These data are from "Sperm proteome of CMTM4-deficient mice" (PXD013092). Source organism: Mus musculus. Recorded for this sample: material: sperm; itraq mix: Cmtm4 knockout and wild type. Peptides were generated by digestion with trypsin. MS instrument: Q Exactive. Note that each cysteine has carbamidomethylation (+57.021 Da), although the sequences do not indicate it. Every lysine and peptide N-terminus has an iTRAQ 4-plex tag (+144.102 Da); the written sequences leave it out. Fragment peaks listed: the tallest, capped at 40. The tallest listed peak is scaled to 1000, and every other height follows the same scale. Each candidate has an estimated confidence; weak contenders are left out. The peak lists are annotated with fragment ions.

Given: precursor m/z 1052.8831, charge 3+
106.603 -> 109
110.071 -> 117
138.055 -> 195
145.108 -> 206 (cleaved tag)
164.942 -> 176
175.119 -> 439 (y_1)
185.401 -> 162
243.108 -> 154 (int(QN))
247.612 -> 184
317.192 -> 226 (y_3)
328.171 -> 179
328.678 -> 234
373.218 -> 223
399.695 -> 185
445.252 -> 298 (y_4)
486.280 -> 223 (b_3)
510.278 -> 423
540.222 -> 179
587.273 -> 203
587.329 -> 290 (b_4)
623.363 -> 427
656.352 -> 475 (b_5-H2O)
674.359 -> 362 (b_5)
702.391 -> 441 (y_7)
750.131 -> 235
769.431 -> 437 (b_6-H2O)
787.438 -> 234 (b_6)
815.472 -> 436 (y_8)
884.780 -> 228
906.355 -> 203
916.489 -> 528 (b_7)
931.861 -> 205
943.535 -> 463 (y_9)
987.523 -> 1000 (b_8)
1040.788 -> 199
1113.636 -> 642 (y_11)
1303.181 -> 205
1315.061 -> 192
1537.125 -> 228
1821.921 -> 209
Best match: VQNTSLEAIVQNASSDNQGIQLSAVQAAR
ID confidence: probable
Formula: C128[13C]3H222N41[15N]O48 | Explained intensity: 58% | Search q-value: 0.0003 | Protein: Importin subunit alpha-3 (Kpna4, O35343) | Protein positions: 68-96 | Neutral mass: 3155.627 Da